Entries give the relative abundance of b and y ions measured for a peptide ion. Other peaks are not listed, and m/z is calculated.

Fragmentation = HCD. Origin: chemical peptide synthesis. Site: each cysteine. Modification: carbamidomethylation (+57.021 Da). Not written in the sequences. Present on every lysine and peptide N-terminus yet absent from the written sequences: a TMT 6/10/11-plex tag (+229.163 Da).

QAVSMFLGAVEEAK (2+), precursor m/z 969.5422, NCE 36
358.229=48 (b1)
376.276=100 (y1)
429.266=63 (b2)
447.313=76 (y2)
528.334=76 (b3)
576.355=22 (y3)
615.366=41 (b4)
705.398=24 (y4)
746.407=49 (b5)
804.466=25 (y5)
893.475=54 (b6)
932.525=57 (y7)
1006.559=50 (b7)
1045.609=53 (y8)
1063.581=53 (b8)
1134.618=21 (b9)
1192.677=24 (y9)
1410.750=40 (y11)

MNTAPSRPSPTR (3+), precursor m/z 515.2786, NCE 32
175.119=93 (y1)
279.156=14 (y5(2+))
357.206=4 (y6(2+))
361.211=16 (b1)
373.219=11 (y3)
449.249=12 (y8(2+))
460.251=7 (y4)
475.254=26 (b2)
484.767=12 (y9(2+))
494.266=79 (b7(2+))
535.291=7 (y10(2+))
557.304=100 (y5)
576.301=78 (b3)
586.308=21 (b9(2+))
592.313=27 (y11(2+))
647.338=78 (b4)
685.358=81 (b11(2+))
831.423=7 (b6)

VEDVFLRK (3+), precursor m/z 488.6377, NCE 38
266.692=2 (y2(2+))
323.234=3 (y3(2+))
329.239=9 (b1)
376.276=30 (y1)
396.768=12 (y4(2+))
446.303=100 (y5(2+))
458.281=12 (b2)
503.816=8 (y6(2+))
532.377=1 (y2)
544.819=6 (b7(2+))
568.337=11 (y7(2+))
573.308=93 (b3)
672.377=32 (b4)
819.445=13 (b5)
932.529=2 (b6)

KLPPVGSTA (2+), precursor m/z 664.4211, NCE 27
191.103=11 (y2)
278.135=2 (y3)
335.156=2 (y4)
447.812=3 (b4(2+))
497.347=76 (b5(2+))
525.857=24 (b6(2+))
531.277=7 (y6)
569.373=58 (b7(2+))
587.428=26 (b1)
619.897=100 (b8(2+))
628.330=83 (y7)
700.512=72 (b2)
741.414=10 (y8)
993.686=8 (b5)
1050.708=4 (b6)
1137.740=4 (b7)

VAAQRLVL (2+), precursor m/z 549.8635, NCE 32
132.102=4 (y1)
231.170=23 (y2)
329.239=52 (b1)
378.240=92 (b5(2+))
400.276=25 (b2)
434.782=49 (b6(2+))
471.313=28 (b3)
484.316=100 (b7(2+))
500.355=6 (y4)
599.371=13 (b4)
699.451=13 (y6)
770.488=86 (y7)

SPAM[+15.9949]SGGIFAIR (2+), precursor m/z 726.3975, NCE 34
175.119=46 (y1)
288.203=5 (y2)
317.202=100 (b1)
359.240=4 (y3)
414.255=2 (b2)
485.292=9 (b3)
506.309=4 (y4)
568.300=8 (y11(2+))
632.328=3 (b4)
676.414=3 (y6)
733.436=21 (y7)
776.381=1 (b6)
820.468=15 (y8)
833.402=9 (b7)
946.487=9 (b8)
967.503=2 (y9)
1093.555=3 (b9)
1135.593=12 (y11)
1164.592=3 (b10)

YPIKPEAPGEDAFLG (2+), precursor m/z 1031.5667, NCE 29
393.234=43 (b1)
490.286=1 (b2)
603.370=7 (b3)
629.384=17 (b7(2+))
677.910=2 (b8(2+))
706.421=3 (b9(2+))
770.942=14 (b10(2+))
805.373=20 (y8)
828.456=71 (b11(2+))
835.454=5 (y14(2+))
863.974=57 (b12(2+))
876.410=7 (y9)
937.509=100 (b13(2+))
960.628=26 (b4)
994.051=70 (b14(2+))
1102.505=14 (y11)
1186.724=8 (b6)
1257.761=16 (b7)
1459.763=2 (y12)
1540.878=1 (b10)
1669.900=8 (y14)

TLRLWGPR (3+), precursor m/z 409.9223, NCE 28
136.589=1 (y2(2+))
165.100=3 (y3(2+))
175.119=36 (y1)
258.140=10 (y4(2+))
272.172=17 (y2)
300.705=99 (b3(2+))
314.682=9 (y5(2+))
329.193=98 (y3)
331.218=20 (b1)
357.247=12 (b4(2+))
392.732=4 (y6(2+))
444.302=20 (b2)
449.275=13 (y7(2+))
450.287=21 (b5(2+))
478.798=100 (b6(2+))
515.273=53 (y4)
527.324=26 (b7(2+))
628.357=24 (y5)

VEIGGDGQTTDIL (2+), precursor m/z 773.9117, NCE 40
132.102=1 (y1)
245.186=8 (y2)
329.239=32 (b1)
458.281=100 (b2)
571.365=61 (b3)
628.387=47 (b4)
685.408=41 (b5)
800.435=90 (b6)
857.457=44 (b7)
985.515=32 (b8)
1086.563=2 (b9)
1302.637=9 (b11)

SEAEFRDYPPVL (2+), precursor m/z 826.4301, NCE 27
317.202=6 (b1)
328.223=6 (y3)
425.276=59 (y4)
446.245=16 (b2)
475.251=6 (b6(2+))
517.282=5 (b3)
532.764=48 (b7(2+))
588.339=18 (y5)
614.296=29 (b8(2+))
646.325=24 (b4)
662.822=33 (b9(2+))
711.349=20 (b10(2+))
760.883=100 (b11(2+))
793.393=4 (b5)
1006.536=19 (y8)
1064.521=18 (b7)
1206.615=8 (y10)
1227.584=18 (b8)
1335.658=3 (y11)

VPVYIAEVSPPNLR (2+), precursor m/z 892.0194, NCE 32
175.119=4 (y1)
288.203=1 (y2)
329.239=100 (b1)
426.291=2 (b2)
525.360=4 (b3)
596.352=7 (y5)
683.383=5 (y6)
688.423=4 (b4)
782.452=5 (y7)
801.507=3 (b5)
872.544=1 (b6)
911.495=3 (y8)
982.532=5 (y9)
1001.587=2 (b7)
1095.616=2 (y10)
1100.655=1 (b8)
1187.687=2 (b9)
1258.679=2 (y11)
1454.800=10 (y13)

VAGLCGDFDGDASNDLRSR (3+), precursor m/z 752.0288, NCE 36
175.119=15 (y1)
209.630=2 (y3(2+))
262.151=12 (y2)
266.172=70 (y4(2+))
323.685=3 (y5(2+))
329.239=26 (b1)
380.707=3 (y6(2+))
400.276=15 (b2)
418.252=2 (y3)
424.223=6 (y7(2+))
457.297=26 (b3)
459.741=100 (y8(2+))
517.255=3 (y9(2+))
531.336=15 (y4)
545.765=81 (y10(2+))
570.381=40 (b4)
603.279=3 (y11(2+))
646.363=3 (y5)
676.813=44 (y12(2+))
730.412=21 (b5)
734.327=2 (y13(2+))
760.406=3 (y6)
762.837=3 (y14(2+))
787.433=9 (b6)
842.853=4 (y15(2+))
847.438=5 (y7)
899.395=2 (y16(2+))
902.460=65 (b7)
918.475=10 (y8)
927.905=8 (y17(2+))
963.424=18 (y18(2+))
996.968=3 (b17(2+))
1033.502=1 (y9)
1040.484=6 (b18(2+))
1090.524=9 (y10)
1164.556=30 (b9)
1205.551=2 (y11)
1221.577=2 (b10)
1336.604=21 (b11)
1352.619=2 (y12)
1407.641=2 (b12)
1723.743=5 (b15)

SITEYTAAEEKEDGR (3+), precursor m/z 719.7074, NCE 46
175.119=18 (y1)
232.140=100 (y2)
317.202=40 (b1)
347.167=12 (y3)
417.238=3 (y5(2+))
430.286=19 (b2)
476.210=3 (y4)
481.759=2 (y6(2+))
531.334=16 (b3)
660.377=36 (b4)
823.440=8 (b5)
833.468=2 (y5)
924.488=4 (b6)
962.510=2 (y6)
995.525=2 (b7)
1066.562=1 (b8)
1162.590=2 (y8)
1233.627=2 (y9)
1334.675=1 (y10)

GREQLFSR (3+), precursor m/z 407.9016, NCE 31
175.119=80 (y1)
222.150=20 (b2(2+))
262.151=33 (y2)
286.671=13 (b3(2+))
350.701=20 (b4(2+))
407.243=40 (b5(2+))
409.219=100 (y3)
480.777=40 (b6(2+))
522.303=47 (y4)
524.293=40 (b7(2+))
572.335=27 (b3)
650.362=20 (y5)
779.405=13 (y6)